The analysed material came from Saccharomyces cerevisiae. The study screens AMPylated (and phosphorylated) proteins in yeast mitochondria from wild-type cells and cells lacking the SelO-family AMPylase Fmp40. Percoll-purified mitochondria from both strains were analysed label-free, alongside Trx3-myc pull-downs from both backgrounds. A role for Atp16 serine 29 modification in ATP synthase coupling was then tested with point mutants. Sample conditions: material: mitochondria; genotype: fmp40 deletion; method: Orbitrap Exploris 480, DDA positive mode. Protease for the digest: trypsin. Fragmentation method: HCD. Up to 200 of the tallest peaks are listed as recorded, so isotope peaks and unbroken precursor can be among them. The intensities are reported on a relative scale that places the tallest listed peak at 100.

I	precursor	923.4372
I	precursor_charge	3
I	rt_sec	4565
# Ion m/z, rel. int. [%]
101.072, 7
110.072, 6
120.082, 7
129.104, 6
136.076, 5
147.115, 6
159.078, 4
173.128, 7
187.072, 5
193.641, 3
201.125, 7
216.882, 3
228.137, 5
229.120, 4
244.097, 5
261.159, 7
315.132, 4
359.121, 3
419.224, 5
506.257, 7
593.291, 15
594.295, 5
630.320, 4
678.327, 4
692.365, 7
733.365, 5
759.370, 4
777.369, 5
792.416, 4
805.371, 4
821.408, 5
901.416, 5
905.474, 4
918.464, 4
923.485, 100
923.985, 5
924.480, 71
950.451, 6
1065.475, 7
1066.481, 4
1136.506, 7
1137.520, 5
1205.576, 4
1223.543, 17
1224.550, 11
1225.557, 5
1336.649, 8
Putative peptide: SLNEDVFLEAGEQLSADEEVSSSANK
Confidence in the match: firm
Close rivals: none in contention
Modifications: none
Formula: C115H182N30O49
Calculated mass: 2767.2672 Da
Precursor mass error: +8.2 ppm
Backbone bonds with an ion: 15 of 25
Source protein: Mitochondrial translation factor 2 (MTF2, P10849)
Assignments: 101.07 (Q immonium) | 120.08 (F immonium) | 129.10 (y1-H2O) | 147.12 (y1) | 159.08 (int. SA) | 173.13 (a2) | 187.07 (int. GE) | 201.13 (b2) | 228.14 (int. LN) | 229.12 (int. EV) | 244.10 (int. NE) | 261.16 (y2) | 315.13 (int. GEQ) | 359.12 (int. NED) | 419.22 (y4) | 506.26 (y5) | 593.29 (y6) | 594.30 (y6 13C) | 692.37 (y7) | 805.37 (b7) | 821.41 (y8) | 901.42 (b8-NH3) | 918.46 (b8) | 950.45 (y9) | 1065.48 (y10) | 1066.48 (y10 13C) | 1136.51 (y11) | 1223.54 (y12) | 1224.55 (y12 13C) | 1225.56 (y12 13C2) | 1336.65 (y13)